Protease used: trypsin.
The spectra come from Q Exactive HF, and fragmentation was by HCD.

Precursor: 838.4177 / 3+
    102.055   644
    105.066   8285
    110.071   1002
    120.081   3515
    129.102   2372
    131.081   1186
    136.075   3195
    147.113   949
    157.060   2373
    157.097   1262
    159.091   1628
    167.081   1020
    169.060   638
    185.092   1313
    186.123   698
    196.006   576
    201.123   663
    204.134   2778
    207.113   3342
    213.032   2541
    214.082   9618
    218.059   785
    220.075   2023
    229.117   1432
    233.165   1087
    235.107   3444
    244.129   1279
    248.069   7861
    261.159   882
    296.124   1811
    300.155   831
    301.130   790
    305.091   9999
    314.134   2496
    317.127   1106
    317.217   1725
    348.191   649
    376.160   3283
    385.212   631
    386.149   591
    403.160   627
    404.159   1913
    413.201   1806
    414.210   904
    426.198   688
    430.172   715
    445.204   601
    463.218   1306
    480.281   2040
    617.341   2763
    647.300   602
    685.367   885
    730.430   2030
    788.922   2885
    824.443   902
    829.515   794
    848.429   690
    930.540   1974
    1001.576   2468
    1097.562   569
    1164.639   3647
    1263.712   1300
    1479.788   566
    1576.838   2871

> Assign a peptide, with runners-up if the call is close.
SC(cam)GVSFLDAPSEVYATVLHYLGK, 99%

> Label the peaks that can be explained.
147.113 y1 | 204.134 y2 | 317.217 y3 | 480.281 y4 | 617.341 y5 | 730.430 y6 | 930.540 y8 | 1001.576 y9 | 1164.639 y10 | 1263.712 y11 | 1479.788 y13 | 1576.838 y14 | 788.922 y14²⁺ | 824.443 y15²⁺ | 248.069 b2 | 305.091 b3 | 404.159 b4 | 129.102 y1-H2O | 186.123 y2-H2O | 386.149 b4-H2O | 220.075 a2 | 157.097 int. GV | 167.081 int. PS-H2O | 185.092 int. PS | 201.123 int. TV | 207.113 int. SF-CO | 218.059 int. C(cam)G | 229.117 int. LD | 233.165 int. FL-CO | 235.107 int. SF | 244.129 int. GVS | 261.159 int. FL | 296.124 int. PSE-H2O | 300.155 int. LDA | 301.130 int. HY | 314.134 int. PSE | 317.127 int. C(cam)GV | 348.191 int. SFL | 413.201 int. PSEV | 463.218 int. SFLD | 647.300 int. PSEVYA | 102.055 imm E | 110.071 imm H | 120.081 imm F | 136.075 imm Y

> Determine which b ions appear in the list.
b2, b3 and b4.